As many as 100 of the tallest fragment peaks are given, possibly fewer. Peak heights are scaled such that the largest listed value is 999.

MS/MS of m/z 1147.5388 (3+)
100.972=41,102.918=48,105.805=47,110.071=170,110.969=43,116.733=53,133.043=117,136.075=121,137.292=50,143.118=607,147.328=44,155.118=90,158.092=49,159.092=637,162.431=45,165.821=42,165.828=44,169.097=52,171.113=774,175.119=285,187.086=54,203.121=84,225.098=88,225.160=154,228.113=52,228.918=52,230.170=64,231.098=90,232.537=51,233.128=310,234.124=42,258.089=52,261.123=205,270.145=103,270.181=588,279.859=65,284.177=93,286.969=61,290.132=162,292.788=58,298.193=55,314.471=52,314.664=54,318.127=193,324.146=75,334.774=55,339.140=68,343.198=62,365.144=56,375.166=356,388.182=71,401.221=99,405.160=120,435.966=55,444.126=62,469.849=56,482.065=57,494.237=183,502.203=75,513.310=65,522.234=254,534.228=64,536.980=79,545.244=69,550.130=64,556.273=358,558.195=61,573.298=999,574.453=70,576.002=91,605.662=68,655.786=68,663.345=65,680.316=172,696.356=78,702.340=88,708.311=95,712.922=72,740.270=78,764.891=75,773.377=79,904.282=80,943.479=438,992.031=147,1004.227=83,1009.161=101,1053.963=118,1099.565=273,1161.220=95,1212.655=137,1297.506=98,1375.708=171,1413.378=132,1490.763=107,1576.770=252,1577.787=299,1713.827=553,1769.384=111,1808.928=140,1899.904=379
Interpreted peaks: y1 +R at 175.12, y5 at 573.30, y6 +E at 702.34, y7 +A at 773.38, y9 +GL at 943.48, y11 +GV at 1099.57, y12 +L at 1212.66, y13 +Y at 1375.71, y15 +SN at 1576.77, y16 +H at 1713.83, y17 +W at 1899.90, b2 +AV at 171.11, b3 +V at 270.18, b4 +M at 401.22, y1-NH3 at 158.09, y3-NH3 at 388.18, y5-NH3 at 556.27, a2 at 143.12, internal PA at 169.10, internal HS at 225.10, internal TE at 231.10, internal PY-CO at 233.13, internal C(cam)P at 258.09, internal PY at 261.12, internal PAT at 270.15, internal MW-CO at 290.13, internal MW at 318.13, internal WH at 324.15, internal HSN at 339.14, internal SNY at 365.14, internal PYN at 375.17, internal MWS at 405.16, internal HSNY at 502.20, internal PYNF at 522.23, internal PYNFW at 708.31, imm H at 110.07, imm C(cam) at 133.04, imm Y at 136.08, imm W at 159.09
Ranking:
1) AVVMWSC(cam)PYNFWWHSNYLGVGLAEPATER (99%)
Chemical formula: C160H222N40O42S2
Calculated mass: 3439.5907 Da
Mass error: +1.1 ppm
Intensity explained: 67%
Precursor neutral mass: 3439.595 Da
Order taken from the database: A1-V2, W5-W12, S15-N16, G19-V20, G21-L22, P25-E28

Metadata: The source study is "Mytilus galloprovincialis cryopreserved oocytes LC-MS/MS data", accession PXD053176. Sample origin: Mytilus galloprovincialis. Conditions of this sample: material: oocytes; multiplexed conditions: seawater control, DMSO 1.5 M, ethylene glycol 1.5 M, each cryoprotectant with flash freezing or monitored slow freezing; fraction: 8. Digestion of the proteins employed trypsin. The peptides were measured on LTQ Orbitrap Elite.